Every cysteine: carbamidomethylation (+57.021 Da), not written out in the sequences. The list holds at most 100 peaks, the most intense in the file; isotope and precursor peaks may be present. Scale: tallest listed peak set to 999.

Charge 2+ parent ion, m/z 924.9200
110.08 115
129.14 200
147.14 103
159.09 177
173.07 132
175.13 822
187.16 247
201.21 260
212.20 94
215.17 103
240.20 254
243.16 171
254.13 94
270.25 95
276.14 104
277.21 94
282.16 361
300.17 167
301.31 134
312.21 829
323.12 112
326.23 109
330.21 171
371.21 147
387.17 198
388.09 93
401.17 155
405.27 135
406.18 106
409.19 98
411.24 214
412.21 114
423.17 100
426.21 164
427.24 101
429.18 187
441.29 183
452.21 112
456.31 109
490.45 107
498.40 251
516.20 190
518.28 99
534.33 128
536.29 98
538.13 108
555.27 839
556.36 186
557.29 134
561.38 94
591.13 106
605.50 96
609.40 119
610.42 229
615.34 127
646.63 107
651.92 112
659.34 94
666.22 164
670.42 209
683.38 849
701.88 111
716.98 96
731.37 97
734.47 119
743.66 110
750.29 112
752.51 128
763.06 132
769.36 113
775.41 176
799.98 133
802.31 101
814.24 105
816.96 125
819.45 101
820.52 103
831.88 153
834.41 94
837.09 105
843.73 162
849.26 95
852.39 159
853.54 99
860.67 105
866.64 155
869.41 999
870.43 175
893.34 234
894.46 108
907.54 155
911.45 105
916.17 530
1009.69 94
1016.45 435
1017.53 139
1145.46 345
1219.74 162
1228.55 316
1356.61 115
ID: VSIEQM[+15.9949]EFWQGGEHR (prob. 0.99)
Modified residues: oxidation on M6 | Theoretical neutral mass: 1847.8261 Da | Error: -0.3 ppm | Intensity explained: 48% | Bond coverage: 13 of 14 | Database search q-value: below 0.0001 | Order not fixed by the main ion series: V1-S2
Peak labels: 110.08 [H immonium], 175.13 [y1], 187.16 [b2], 282.16 [b3-18], 300.17 [b3], 312.21 [y2], 401.17 [a4], 411.24 [b4-18], 423.17 [y3-18], 429.18 [b4], 441.29 [y3], 498.40 [y4], 555.27 [y5], 556.36 [y5 13C], 557.29 [b5], 683.38 [y6], 775.41 [y12^2], 831.88 [y13^2], 852.39 [y7-17], 853.54 [y7-17 13C], 869.41 [y7], 870.43 [y7 13C], 916.17 [precursor-18^2], 1016.45 [y8], 1017.53 [y8 13C], 1145.46 [y9]

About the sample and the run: The sample under study is from Salmonella phage SPN3US. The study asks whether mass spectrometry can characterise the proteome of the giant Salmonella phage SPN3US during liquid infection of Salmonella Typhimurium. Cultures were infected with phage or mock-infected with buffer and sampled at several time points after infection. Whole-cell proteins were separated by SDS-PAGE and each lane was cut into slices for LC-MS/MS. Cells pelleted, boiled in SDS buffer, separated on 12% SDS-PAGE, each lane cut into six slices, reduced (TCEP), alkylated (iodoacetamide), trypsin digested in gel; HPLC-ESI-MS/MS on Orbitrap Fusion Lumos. Enzyme used for proteolysis: trypsin. Analysis was carried out on Orbitrap Fusion Lumos. Fragments were measured at unit resolution, so match them within 0.5 m/z.